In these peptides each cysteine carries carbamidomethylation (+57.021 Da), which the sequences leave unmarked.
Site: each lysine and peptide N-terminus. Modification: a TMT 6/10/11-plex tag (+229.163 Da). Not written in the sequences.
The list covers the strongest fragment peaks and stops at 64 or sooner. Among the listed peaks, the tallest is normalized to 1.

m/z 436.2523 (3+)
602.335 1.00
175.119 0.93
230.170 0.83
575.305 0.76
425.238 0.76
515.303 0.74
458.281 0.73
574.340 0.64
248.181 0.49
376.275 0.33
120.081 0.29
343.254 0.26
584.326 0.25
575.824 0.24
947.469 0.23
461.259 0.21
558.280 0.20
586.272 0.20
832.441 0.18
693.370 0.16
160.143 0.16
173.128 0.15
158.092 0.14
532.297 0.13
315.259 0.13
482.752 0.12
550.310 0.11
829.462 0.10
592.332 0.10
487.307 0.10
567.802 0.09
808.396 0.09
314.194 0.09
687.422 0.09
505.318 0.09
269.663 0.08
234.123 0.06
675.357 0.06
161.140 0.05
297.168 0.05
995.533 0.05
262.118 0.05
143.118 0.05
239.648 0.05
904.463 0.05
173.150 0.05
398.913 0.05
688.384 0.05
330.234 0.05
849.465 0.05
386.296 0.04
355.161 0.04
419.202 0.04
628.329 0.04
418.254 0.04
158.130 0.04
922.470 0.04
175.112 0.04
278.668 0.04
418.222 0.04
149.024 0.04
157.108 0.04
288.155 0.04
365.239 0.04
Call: LDGSINFRR (prob. 99%)
PTMs: only the fixed ones
Elemental formula: C54[13C]4H96N17[15N]O16
Monoisotopic mass: 1305.7356 Da
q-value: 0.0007
Organism: Homo sapiens
Residues whose order the peaks leave open: F7-R8
What each peak is:
| m/z | ion |
|---|---|
| 120.081 | imm. F |
| 157.108 | y1-H2O |
| 158.092 | y1-NH3 |
| 175.119 | y1 |
| 230.170 | whole tag |
| 234.123 | int NF-CO |
| 239.648 | y3²⁺ |
| 262.118 | int NF |
| 288.155 | y4-NH3²⁺ |
| 314.194 | y2-NH3 |
| 315.259 | a1 |
| 343.254 | b1 |
| 418.222 | int NFR |
| 425.238 | y7²⁺ |
| 458.281 | b2 |
| 461.259 | y3-NH3 |
| 482.752 | y8²⁺ |
| 487.307 | a3 |
| 515.303 | b3 |
| 574.340 | a4 |
| 575.305 | y4-NH3 |
| 584.326 | b4-H2O |
| 592.332 | y4 |
| 602.335 | b4 |
| 688.384 | y5-NH3 |
| 829.462 | b6 |
| 832.441 | y7-NH3 |
| 849.465 | y7 |
| 947.469 | y8-NH3 |

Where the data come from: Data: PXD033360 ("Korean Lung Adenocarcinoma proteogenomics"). Material from Homo sapiens was analysed. Experimental condition: material: lung tissue; clinical group: never-smoker lung adenocarcinoma without EGFR or ALK alteration; extract: tryptic peptides, high-pH reversed-phase fraction, global proteome; fraction: 6. enzyme=trypsin. Tandem mass spectra were obtained on Q Exactive by means of HCD fragmentation.